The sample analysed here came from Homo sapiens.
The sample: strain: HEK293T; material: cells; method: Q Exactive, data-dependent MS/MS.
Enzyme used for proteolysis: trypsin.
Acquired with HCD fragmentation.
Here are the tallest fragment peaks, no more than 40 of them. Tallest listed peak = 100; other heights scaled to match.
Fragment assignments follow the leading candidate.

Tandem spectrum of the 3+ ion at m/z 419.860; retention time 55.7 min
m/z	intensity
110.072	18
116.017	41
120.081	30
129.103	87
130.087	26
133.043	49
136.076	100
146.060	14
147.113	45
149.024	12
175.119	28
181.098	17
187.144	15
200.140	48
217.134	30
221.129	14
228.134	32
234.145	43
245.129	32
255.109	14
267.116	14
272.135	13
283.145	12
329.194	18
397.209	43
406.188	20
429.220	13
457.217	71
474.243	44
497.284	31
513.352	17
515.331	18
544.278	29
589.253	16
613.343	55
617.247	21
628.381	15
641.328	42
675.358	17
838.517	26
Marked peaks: {"imm F": 120.081, "y1-H2O": 129.103, "y1-NH3": 130.087, "imm C(cam)": 133.043, "imm Y": 136.076, "y1": 147.113, "y2": 234.145, "b2-NH3": 255.109, "b2": 272.135, "y3": 397.209, "a4": 429.220, "b4": 457.217, "y4": 544.278, "a5": 589.253, "b5": 617.247, "y5": 641.328}
Interpretation: DRANC[+57.0215]PFYSK - 99%
Elemental formula: C54H80N16O17S | Matched intensity: 52% | Cleavages seen: 7 of 9 | Observed mass: 1256.558 Da | Stretches of unproven order: D1-R2, A3-N4